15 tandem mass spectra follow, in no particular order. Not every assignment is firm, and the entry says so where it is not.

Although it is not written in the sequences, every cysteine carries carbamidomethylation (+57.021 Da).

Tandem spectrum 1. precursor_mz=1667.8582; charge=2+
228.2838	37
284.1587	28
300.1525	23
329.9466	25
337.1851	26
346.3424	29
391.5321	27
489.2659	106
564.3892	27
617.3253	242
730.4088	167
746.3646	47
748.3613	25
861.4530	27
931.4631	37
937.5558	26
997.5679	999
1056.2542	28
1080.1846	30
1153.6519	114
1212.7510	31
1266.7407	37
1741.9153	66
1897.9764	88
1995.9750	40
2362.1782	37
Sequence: MVIPVSAYLDGQYGVSDLCIGVPAVIGAGGVEK 90%
Interpreted peaks: internal PVS at 284.1587, y5 at 489.2659, y7 at 617.3253, y8 at 730.4088, b8 at 861.4530, y11 at 997.5679, y13 at 1153.6519, y14 at 1266.7407, y18 at 1741.9153

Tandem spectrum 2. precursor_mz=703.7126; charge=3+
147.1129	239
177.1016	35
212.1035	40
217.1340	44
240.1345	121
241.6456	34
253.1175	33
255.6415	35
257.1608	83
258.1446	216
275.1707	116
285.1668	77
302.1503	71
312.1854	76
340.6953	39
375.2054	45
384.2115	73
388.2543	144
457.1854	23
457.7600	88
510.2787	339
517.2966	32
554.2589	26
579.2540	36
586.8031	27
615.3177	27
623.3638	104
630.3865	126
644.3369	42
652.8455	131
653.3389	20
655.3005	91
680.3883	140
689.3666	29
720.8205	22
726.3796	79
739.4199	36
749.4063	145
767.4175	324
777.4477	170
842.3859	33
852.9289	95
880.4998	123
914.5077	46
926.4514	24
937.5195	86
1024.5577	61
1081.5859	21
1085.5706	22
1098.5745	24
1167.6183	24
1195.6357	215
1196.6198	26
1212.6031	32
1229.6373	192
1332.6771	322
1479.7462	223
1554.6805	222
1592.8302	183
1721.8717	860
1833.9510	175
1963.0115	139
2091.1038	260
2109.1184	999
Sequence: RGAPQLGSLGSGNHFLELQK 99%
Interpreted peaks: y1 at 147.1129, b5^2+ at 255.6415, y2-H2O at 257.1608, y2-NH3 at 258.1446, y2 at 275.1707, b3 at 285.1668, b6^2+ at 312.1854, b7^2+ at 340.6953, b8-H2O^2+ at 375.2054, b8^2+ at 384.2115, y3 at 388.2543, y7^2+ at 457.7600, b5 at 510.2787, y4 at 517.2966, y10^2+ at 586.8031, y11^2+ at 615.3177, b6 at 623.3638, y5 at 630.3865, b7 at 680.3883, a8 at 739.4199, b8-H2O at 749.4063, b8 at 767.4175, y6 at 777.4477, b17-NH3^2+ at 852.9289, b9 at 880.4998, y7 at 914.5077, b10 at 937.5195, b11 at 1024.5577, b12 at 1081.5859, y9 at 1085.5706, y11-NH3 at 1212.6031, y11 at 1229.6373, b14 at 1332.6771, b15 at 1479.7462, b16 at 1592.8302, b17 at 1721.8717, b19 at 1963.0115, precursor at 2109.1184

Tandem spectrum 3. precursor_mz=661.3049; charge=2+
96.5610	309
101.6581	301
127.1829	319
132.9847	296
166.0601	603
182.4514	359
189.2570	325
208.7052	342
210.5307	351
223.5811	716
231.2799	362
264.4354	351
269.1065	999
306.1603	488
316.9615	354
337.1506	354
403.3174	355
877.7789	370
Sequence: MHKFDELDMR 60%; else anything else 40%
Interpreted peaks: b2 at 269.1065, y2 at 306.1603

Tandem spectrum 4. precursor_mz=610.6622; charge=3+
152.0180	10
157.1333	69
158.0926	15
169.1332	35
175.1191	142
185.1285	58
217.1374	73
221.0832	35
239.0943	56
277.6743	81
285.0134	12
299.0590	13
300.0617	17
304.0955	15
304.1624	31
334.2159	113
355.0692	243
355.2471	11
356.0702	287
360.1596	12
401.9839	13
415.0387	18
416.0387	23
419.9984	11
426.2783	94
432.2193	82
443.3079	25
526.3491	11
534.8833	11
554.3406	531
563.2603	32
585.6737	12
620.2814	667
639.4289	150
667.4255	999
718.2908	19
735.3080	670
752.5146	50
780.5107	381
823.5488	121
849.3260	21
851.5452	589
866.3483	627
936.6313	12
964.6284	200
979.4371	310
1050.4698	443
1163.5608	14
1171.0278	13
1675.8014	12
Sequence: RVVAQLLALMDGMQER 99%
Interpreted peaks: internal LA-CO at 157.1333, y1-NH3 at 158.0926, y1 at 175.1191, internal LA at 185.1285, b5^2+ at 277.6743, internal MDG at 304.0955, y2 at 304.1624, b6^2+ at 334.2159, b3 at 355.2471, internal LMD at 360.1596, b4 at 426.2783, y3 at 432.2193, a5 at 526.3491, b5 at 554.3406, y4 at 563.2603, y5 at 620.2814, a6 at 639.4289, b6 at 667.4255, y6 at 735.3080, a7 at 752.5146, b7 at 780.5107, a8 at 823.5488, y7-NH3 at 849.3260, b8 at 851.5452, y7 at 866.3483, a9 at 936.6313, b9 at 964.6284, y8 at 979.4371, y9 at 1050.4698, y10 at 1163.5608

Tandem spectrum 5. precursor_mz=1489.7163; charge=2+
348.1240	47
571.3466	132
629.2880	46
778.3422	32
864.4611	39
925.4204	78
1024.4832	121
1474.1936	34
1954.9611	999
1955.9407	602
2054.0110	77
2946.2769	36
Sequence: LFQEEMFVPILCVTDYEKFDDALR 60%; else anything else 40%
Interpreted peaks: b5-H2O at 629.2880, b6 at 778.3422, y7 at 864.4611, b7 at 925.4204, b8 at 1024.4832, y16 at 1954.9611, y17 at 2054.0110

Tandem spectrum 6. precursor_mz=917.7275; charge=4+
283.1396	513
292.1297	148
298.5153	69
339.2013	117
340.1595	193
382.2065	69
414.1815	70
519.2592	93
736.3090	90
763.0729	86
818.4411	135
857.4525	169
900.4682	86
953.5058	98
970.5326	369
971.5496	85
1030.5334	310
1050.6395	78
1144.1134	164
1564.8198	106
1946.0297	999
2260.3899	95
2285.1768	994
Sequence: SFGINPLQIPANMPQNPNVAFSEASAKVKELEAR 90%
Interpreted peaks: internal PAN at 283.1396, b3 at 292.1297, internal PLQ at 339.2013, internal PQN at 340.1595, internal GINP at 382.2065, internal PANM at 414.1815, b5 at 519.2592, y15^2+ at 818.4411, b8 at 857.4525, b9-NH3 at 953.5058, b9 at 970.5326, y19^2+ at 1030.5334, y14 at 1564.8198, y18 at 1946.0297, y21 at 2285.1768

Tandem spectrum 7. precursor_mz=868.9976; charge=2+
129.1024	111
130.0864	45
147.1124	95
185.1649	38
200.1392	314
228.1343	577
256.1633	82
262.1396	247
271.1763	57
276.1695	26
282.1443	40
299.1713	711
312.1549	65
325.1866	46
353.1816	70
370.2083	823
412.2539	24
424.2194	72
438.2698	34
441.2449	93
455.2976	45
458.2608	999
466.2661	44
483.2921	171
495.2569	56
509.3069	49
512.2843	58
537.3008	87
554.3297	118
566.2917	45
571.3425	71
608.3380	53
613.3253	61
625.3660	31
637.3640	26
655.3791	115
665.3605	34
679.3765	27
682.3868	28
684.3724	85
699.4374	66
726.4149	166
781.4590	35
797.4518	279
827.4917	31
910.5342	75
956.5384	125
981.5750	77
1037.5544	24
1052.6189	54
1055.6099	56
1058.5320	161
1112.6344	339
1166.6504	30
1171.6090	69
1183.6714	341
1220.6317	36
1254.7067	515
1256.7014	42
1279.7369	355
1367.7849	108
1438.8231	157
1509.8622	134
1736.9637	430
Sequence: NLAAIAAGVEQKIPVDK 99%
Interpreted peaks: y1-H2O at 129.1024, y1-NH3 at 130.0864, y1 at 147.1124, a2 at 200.1392, b2 at 228.1343, internal LAA at 256.1633, y2 at 262.1396, a3 at 271.1763, b3-NH3 at 282.1443, b3 at 299.1713, internal PVD at 312.1549, b4-NH3 at 353.1816, b4 at 370.2083, a5 at 455.2976, y4 at 458.2608, b5-NH3 at 466.2661, b5 at 483.2921, b6-NH3 at 537.3008, b6 at 554.3297, y5 at 571.3425, b7-NH3 at 608.3380, b7 at 625.3660, b8-NH3 at 665.3605, b8 at 682.3868, y6 at 699.4374, b9 at 781.4590, y7 at 827.4917, y8 at 956.5384, y9 at 1055.6099, y10 at 1112.6344, b12 at 1166.6504, y11 at 1183.6714, y12 at 1254.7067, b13 at 1279.7369, y13 at 1367.7849, y14 at 1438.8231, y15 at 1509.8622

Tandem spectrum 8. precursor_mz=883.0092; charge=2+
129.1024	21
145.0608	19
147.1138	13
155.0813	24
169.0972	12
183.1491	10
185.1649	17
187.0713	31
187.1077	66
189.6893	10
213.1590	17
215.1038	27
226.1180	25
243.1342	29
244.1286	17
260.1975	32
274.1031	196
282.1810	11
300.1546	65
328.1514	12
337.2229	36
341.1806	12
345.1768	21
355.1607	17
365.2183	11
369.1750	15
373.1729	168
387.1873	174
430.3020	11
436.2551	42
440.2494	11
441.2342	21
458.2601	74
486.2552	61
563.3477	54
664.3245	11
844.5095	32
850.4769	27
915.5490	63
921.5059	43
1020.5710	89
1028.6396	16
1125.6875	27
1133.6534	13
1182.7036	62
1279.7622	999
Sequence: VSGELPGPIASDVIAVLK 99%
Interpreted peaks: y1-H2O at 129.1024, internal SG at 145.0608, y1 at 147.1138, internal PG at 155.0813, b2-H2O at 169.0972, internal VI-CO at 185.1649, internal GE at 187.0713, b2 at 187.1077, internal VI at 213.1590, internal DV at 215.1038, b3-H2O at 226.1180, internal EL at 243.1342, b3 at 244.1286, y2 at 260.1975, internal SGE at 274.1031, internal PIA at 282.1810, internal GEL at 300.1546, a4 at 345.1768, b4-H2O at 355.1607, internal LPGP at 365.2183, b4 at 373.1729, internal SGEL at 387.1873, y4 at 430.3020, internal PGPIA at 436.2551, a5 at 458.2601, b5 at 486.2552, y11^2+ at 563.3477, y8 at 844.5095, b9 at 850.4769, y9 at 915.5490, b10 at 921.5059, y10 at 1028.6396, y11 at 1125.6875, y12 at 1182.7036, y13 at 1279.7622

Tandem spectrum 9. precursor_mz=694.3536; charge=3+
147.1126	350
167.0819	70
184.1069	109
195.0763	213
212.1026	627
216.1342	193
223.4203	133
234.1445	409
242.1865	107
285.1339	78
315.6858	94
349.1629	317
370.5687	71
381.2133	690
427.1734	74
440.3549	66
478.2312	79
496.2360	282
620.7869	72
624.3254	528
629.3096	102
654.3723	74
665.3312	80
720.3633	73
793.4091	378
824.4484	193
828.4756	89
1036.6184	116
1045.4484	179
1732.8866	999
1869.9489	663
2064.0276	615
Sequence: PNHFYDRDIVSIKDFSK 99%
Interpreted peaks: y1 at 147.1126, a2 at 184.1069, b2-NH3 at 195.0763, b2 at 212.1026, y2-H2O at 216.1342, y2 at 234.1445, internal IK at 242.1865, internal HF at 285.1339, b3 at 349.1629, y3 at 381.2133, y4-H2O at 478.2312, b4 at 496.2360, b10-NH3^2+ at 620.7869, b10^2+ at 629.3096, y11^2+ at 654.3723, b12-H2O^2+ at 720.3633, b13^2+ at 793.4091, y7 at 824.4484, b8 at 1045.4484, y14 at 1732.8866, y15 at 1869.9489

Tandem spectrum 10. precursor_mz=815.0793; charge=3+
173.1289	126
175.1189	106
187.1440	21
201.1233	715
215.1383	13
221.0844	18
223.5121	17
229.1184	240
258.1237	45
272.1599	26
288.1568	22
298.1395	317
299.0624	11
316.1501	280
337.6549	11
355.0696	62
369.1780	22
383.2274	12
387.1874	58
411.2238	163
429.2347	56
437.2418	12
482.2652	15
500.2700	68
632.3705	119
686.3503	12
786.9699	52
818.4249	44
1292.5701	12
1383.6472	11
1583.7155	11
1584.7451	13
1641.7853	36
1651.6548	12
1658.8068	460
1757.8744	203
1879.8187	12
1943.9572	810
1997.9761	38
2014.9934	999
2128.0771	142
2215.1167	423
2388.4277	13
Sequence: DISIAWVPREQNSEADKLSER 90%
Interpreted peaks: y1 at 175.1189, a2 at 201.1233, b2 at 229.1184, internal AW at 258.1237, internal SIA at 272.1599, a3 at 288.1568, b3-H2O at 298.1395, b3 at 316.1501, b4-H2O at 411.2238, b4 at 429.2347, b5-H2O at 482.2652, b5 at 500.2700, y5 at 632.3705, b6 at 686.3503, y14-NH3 at 1641.7853, y14 at 1658.8068, y15 at 1757.8744, y16 at 1943.9572, y17-NH3 at 1997.9761, y17 at 2014.9934, y18 at 2128.0771, y19 at 2215.1167

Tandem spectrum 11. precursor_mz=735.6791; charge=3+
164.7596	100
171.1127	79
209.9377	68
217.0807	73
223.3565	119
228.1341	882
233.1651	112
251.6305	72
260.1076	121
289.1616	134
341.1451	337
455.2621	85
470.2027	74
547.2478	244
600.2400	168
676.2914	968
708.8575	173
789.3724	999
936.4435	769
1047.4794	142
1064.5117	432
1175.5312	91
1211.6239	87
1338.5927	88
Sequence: ININSPDQMQQFIEEENR 90%
Interpreted peaks: b2 at 228.1341, internal QM at 260.1076, y2 at 289.1616, internal PDQ at 341.1451, b4 at 455.2621, y4 at 547.2478, y5 at 676.2914, y6 at 789.3724, y7 at 936.4435, y8-NH3 at 1047.4794, y8 at 1064.5117, y9-NH3 at 1175.5312

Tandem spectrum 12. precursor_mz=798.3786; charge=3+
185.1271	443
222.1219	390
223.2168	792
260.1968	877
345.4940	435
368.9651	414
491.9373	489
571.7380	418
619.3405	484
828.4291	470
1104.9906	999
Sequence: AINDEPRGPEHDEQDITSEIK 60%; else anything else 40%
Interpreted peaks: b2 at 185.1271, y2 at 260.1968, y19^2+ at 1104.9906

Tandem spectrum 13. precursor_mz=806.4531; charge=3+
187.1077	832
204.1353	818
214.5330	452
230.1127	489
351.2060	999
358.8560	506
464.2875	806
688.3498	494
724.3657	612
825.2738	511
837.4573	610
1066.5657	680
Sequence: VSINTAAVKSPGLITQLMEIFGK 90%
Interpreted peaks: b2 at 187.1077, y2 at 204.1353, internal TQ at 230.1127, y3 at 351.2060, y4 at 464.2875, y6 at 724.3657, y7 at 837.4573, y9 at 1066.5657

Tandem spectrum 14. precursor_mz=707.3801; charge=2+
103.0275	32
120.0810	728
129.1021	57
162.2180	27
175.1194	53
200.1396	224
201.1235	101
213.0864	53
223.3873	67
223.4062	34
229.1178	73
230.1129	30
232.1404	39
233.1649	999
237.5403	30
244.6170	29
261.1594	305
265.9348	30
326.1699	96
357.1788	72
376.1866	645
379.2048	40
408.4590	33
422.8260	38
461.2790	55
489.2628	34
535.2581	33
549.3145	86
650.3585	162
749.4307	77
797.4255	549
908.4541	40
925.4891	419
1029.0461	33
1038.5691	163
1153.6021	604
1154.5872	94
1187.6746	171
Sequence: FIDLQFTGLFGR 99%
Interpreted peaks: imm(F) at 120.0810, y1 at 175.1194, internal ID-CO at 201.1235, internal ID at 229.1178, y2 at 232.1404, a2 at 233.1649, b2 at 261.1594, internal DLQ at 357.1788, b3 at 376.1866, y3 at 379.2048, a4 at 461.2790, b4 at 489.2628, y5 at 549.3145, y6 at 650.3585, y7 at 797.4255, y8-NH3 at 908.4541, y8 at 925.4891, y9 at 1038.5691, y10 at 1153.6021

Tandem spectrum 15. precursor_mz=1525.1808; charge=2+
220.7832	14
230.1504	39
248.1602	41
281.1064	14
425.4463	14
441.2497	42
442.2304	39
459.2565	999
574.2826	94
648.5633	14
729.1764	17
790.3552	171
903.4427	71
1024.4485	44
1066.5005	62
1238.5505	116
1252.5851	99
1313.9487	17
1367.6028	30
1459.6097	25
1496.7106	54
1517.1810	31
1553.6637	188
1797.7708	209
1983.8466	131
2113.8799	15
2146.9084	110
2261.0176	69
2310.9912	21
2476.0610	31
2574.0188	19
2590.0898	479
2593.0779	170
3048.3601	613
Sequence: MISYGNRSDVDEADMIWYLSEDPNTK 90%
Interpreted peaks: y2-H2O at 230.1504, y2 at 248.1602, y4-H2O at 441.2497, y4-NH3 at 442.2304, y4 at 459.2565, y5 at 574.2826, y7 at 790.3552, y8 at 903.4427, b9 at 1024.4485, y9 at 1066.5005, b11 at 1238.5505, y10 at 1252.5851, b12 at 1367.6028, y12 at 1496.7106, b14 at 1553.6637, b16 at 1797.7708, b17 at 1983.8466, b18 at 2146.9084, b21 at 2476.0610

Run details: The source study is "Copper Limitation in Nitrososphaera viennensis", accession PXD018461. Species: Nitrososphaera viennensis EN76. Digestion protease: trypsin. The experiment used Q Exactive Plus as its mass spectrometer. Fragment peaks have been charge-reduced to 1+ wherever their charge could be determined.